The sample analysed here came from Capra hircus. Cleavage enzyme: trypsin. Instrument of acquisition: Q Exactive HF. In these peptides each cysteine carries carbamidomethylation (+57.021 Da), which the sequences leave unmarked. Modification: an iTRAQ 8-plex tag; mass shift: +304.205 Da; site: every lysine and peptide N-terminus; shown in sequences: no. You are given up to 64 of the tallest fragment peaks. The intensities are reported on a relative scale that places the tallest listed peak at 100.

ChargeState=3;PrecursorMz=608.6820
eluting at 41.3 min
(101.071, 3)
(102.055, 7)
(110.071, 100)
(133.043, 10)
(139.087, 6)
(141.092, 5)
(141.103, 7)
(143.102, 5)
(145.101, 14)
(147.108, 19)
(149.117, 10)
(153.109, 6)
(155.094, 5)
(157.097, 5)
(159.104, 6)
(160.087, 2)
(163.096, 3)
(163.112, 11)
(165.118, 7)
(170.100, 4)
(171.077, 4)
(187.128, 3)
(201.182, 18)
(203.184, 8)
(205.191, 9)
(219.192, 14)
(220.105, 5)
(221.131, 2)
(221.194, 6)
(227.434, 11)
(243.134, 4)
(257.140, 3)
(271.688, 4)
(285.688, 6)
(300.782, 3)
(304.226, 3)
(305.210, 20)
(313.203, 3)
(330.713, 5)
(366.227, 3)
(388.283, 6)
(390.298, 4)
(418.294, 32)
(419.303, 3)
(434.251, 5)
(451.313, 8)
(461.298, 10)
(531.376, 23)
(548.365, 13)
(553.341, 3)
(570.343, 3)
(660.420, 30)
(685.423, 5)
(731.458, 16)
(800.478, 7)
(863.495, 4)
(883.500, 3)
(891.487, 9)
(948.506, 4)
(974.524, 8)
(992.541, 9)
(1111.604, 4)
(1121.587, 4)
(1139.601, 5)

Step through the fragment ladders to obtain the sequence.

Precursor m/z 608.6820, charge 3+, neutral mass 1823.024 Da.

The b ladder begins at 1.007 (a proton) and is read from the N-terminus:
b1 418.294: +417.287 = L/I with the terminal +304.21
b2 531.376: +113.082 = L/I
b3 660.420: +129.044 = E
b4 731.458: +71.038 = A
b5 891.487: +160.029 = C(+57.02)
b6 992.541: +101.054 = T
b7 1139.601: +147.060 = F
From the end of the b ladder to the whole peptide (MH+, less water): 666.42 = an unresolved gap

So far the sequence reads LLEACTF[gap 666.42], with masses in place of the unread parts. L stands for leucine or isoleucine, which have the same mass.

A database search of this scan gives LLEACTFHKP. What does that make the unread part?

The gap of 666.42 is HK(itraq8)P, calculated 666.412.
Whole peptide: calculated 1823.022 Da, measured 1823.024.

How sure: very strong
Annotation:
110.071 Imm-H
418.294 b1
660.420 b3
531.376 b2
305.210 intact tag
731.458 b4
548.365 y2
133.043 Imm-C(cam)
992.541 b6
891.487 b5
974.524 b6-H2O
102.055 Imm-E
685.423 y3
1139.601 b7
1111.604 a7
1121.587 b7-H2O
390.298 a1
243.134 internal LE
863.495 a5